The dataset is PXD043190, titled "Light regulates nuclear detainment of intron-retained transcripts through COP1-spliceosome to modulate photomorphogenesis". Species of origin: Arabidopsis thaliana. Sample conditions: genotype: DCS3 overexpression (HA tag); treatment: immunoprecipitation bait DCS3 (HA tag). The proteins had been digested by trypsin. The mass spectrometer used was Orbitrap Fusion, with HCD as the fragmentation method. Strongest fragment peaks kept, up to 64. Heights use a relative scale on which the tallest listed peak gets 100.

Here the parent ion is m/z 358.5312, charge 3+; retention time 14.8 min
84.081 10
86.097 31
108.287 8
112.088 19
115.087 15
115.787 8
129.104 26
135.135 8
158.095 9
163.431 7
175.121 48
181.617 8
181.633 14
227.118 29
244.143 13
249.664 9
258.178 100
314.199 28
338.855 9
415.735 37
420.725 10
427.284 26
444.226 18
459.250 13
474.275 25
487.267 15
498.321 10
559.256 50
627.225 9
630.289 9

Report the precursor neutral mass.
That works out to 1072.572 Da: (m/z − 1.00728) × 3.

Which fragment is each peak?
imm. L/I 86.097, imm. R-NH3 112.088, b3 2+ 158.095, y1 175.121, b2-NH3 227.118, b2 244.143, y4-NH3 2+ 249.664, y4 2+ 258.178, y2-NH3 314.199, y7 2+ 415.735, y3-NH3 427.284, b4 444.226, y4-NH3 498.321, b5 559.256, b6 630.289

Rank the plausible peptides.
SRAEDALRR (confidence 0.99)

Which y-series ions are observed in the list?
y1, y4 and y7.

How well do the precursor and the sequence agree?
Error in ppm: -1.8 (calculated m/z 358.5319).